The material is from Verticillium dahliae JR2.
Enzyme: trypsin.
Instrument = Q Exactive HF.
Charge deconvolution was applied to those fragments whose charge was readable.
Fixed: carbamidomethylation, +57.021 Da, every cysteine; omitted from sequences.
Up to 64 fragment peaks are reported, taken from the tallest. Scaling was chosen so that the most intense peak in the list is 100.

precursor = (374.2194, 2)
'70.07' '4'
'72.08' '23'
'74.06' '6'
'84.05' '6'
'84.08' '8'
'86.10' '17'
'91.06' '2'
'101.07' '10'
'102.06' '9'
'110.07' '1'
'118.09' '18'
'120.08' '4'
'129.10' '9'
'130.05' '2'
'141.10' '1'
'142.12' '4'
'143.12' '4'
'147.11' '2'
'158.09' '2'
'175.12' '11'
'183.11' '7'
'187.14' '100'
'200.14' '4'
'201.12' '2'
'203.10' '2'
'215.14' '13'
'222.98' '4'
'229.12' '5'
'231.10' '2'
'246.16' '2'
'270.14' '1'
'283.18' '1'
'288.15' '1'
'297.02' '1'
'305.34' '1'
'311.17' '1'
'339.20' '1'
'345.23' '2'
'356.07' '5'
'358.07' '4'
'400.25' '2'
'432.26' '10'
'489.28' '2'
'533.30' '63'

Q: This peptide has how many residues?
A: The peptide has 7 residues.

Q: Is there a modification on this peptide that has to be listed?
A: No, there is none to report.

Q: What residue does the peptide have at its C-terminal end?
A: Arginine (R)

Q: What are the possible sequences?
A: TITSVAR
P(correct): 90%

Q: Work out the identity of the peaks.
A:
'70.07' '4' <n/a>
'72.08' '23' <imm(V)>
'74.06' '6' <a1>
'84.05' '6' <n/a>
'84.08' '8' <n/a>
'86.10' '17' <imm(L/I)>
'91.06' '2' <n/a>
'101.07' '10' <n/a>
'102.06' '9' <n/a>
'110.07' '1' <n/a>
'118.09' '18' <n/a>
'120.08' '4' <n/a>
'129.10' '9' <n/a>
'130.05' '2' <n/a>
'141.10' '1' <n/a>
'142.12' '4' <n/a>
'143.12' '4' <n/a>
'147.11' '2' <n/a>
'158.09' '2' <y1-NH3>
'175.12' '11' <y1>
'183.11' '7' <n/a>
'187.14' '100' <a2>
'200.14' '4' <n/a>
'201.12' '2' <n/a>
'203.10' '2' <n/a>
'215.14' '13' <b2>
'222.98' '4' <n/a>
'229.12' '5' <n/a>
'231.10' '2' <n/a>
'246.16' '2' <y2>
'270.14' '1' <int TSV-H2O>
'283.18' '1' <n/a>
'288.15' '1' <int TSV>
'297.02' '1' <n/a>
'305.34' '1' <n/a>
'311.17' '1' <n/a>
'339.20' '1' <n/a>
'345.23' '2' <y3>
'356.07' '5' <n/a>
'358.07' '4' <n/a>
'400.25' '2' <n/a>
'432.26' '10' <y4>
'489.28' '2' <n/a>
'533.30' '63' <y5>

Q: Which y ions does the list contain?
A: y1, y2, y3, y4 and y5.

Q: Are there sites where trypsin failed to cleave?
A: No site was missed.